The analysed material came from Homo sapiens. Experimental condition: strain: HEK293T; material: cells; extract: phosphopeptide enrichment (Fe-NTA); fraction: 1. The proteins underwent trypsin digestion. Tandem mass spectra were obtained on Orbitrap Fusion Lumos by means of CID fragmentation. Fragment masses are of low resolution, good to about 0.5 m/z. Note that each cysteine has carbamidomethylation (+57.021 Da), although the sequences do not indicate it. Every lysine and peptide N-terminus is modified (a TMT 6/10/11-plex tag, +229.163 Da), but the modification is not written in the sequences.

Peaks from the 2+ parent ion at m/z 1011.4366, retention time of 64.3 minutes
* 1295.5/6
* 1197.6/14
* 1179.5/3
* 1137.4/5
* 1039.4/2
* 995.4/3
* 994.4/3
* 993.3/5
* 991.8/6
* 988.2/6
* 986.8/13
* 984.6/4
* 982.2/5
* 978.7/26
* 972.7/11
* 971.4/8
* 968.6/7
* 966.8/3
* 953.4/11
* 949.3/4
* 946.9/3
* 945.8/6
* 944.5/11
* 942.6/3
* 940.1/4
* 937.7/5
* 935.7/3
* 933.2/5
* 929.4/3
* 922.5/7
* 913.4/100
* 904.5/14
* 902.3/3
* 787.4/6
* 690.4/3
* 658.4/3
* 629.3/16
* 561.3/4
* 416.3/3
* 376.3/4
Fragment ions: y5 at 658.4; y6 +E at 787.4; y7 +D at 902.3; y10 +PES[+79.9663] at 1295.5; b2 +SV at 416.3; b7 at 953.4; y8-H3PO4 at 971.4; y10-H3PO4 at 1197.6; b5-H3PO4 at 629.3; b9-H3PO4 at 1137.4
Likeliest peptide: SVSGS[+79.9663]PES[+79.9663]DELQELR
Est. probability: 75%
Close rivals: SVS[+79.9663]GSPES[+79.9663]DELQELR (10%)
Positional isomers that this scan does not fully resolve.
Precursor neutral mass: 2020.859 Da